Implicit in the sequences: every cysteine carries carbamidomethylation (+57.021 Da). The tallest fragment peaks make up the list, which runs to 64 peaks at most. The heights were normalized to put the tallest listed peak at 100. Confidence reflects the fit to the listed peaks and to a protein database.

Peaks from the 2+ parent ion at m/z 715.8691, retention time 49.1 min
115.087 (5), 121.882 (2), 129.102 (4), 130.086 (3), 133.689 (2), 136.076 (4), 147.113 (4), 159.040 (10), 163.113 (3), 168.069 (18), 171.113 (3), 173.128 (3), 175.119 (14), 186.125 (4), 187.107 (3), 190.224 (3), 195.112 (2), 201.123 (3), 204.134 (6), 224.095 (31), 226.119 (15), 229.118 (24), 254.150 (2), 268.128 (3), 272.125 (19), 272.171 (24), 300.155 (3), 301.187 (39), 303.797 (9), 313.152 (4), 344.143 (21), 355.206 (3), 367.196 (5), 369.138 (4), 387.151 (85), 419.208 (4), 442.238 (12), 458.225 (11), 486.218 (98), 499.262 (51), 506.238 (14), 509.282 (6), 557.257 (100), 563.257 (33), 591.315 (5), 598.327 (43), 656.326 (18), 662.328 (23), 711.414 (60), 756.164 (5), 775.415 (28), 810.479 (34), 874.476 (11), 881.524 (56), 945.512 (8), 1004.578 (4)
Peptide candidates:
1. (carb)-DLDVAVLVGSM(ox)PR, probability 90%
Modifications: carbamylation on the N-terminus and oxidation on M11 | Theoretical neutral mass: 1429.7235 Da | Error: +0.1 ppm | Matched intensity: 78% | Cleavages seen: 12 of 12 | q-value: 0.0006 | Species: Mus musculus | Residues the ladder does not order: none
What each peak is:
159.040 b1
171.113 VA internal
175.119 y1
201.123 LD-CO internal
229.118 LD internal
272.125 b2
272.171 y2
355.206 y3-CH4SO
369.138 b3-H2O
387.151 b3
419.208 y3
442.238 y4-CH4SO
458.225 a4
486.218 b4
499.262 y5-CH4SO
506.238 y4
557.257 b5
563.257 y5
598.327 y6-CH4SO
656.326 b6
662.328 y6
711.414 y7-CH4SO
775.415 y7
810.479 y8-CH4SO
874.476 y8
881.524 y9-CH4SO
945.512 y9

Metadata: The sample originates from Mus musculus. Sample details: strain: C57BL/6; material: knee joint cartilage; health: osteoarthritis (anterior cruciate ligament transection). Protease: trypsin. Spectra were acquired on Q Exactive HF.